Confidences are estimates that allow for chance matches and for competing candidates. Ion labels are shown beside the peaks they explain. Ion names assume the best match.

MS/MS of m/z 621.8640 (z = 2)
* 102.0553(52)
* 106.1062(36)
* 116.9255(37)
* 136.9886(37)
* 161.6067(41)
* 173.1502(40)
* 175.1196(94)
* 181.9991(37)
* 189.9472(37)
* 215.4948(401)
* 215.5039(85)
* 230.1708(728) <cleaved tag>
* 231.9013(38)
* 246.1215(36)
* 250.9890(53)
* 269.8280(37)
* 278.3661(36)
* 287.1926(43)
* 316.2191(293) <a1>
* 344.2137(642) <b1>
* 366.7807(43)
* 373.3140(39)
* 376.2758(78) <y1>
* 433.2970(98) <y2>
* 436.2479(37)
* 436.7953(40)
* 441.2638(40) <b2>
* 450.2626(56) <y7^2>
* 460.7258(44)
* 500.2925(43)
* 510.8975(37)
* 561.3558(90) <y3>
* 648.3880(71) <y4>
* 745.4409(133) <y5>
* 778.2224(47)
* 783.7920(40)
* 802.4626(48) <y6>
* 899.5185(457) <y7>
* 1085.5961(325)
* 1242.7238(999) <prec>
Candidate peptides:
1. [+229.1629]-NPGPSQGK[+229.1629] (confidence 99%)
Mods: a TMT 6/10/11-plex tag on the N-terminus and a TMT 6/10/11-plex tag on K8
Theoretical neutral mass: 1241.7134 Da
Cleavages seen: 7 of 7
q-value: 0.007
From protein: Transcriptional regulator ATRX (ATRX, P46100)
Protein's organism: Homo sapiens
Measured neutral mass: 1241.713 Da
Order not fixed by the main ion series: none

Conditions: The sample under study is from Homo sapiens. Enzymatic digestion was performed using trypsin. Measured on Q Exactive HF-X. Where isotope peaks gave a fragment's charge, it was converted to its singly charged m/z.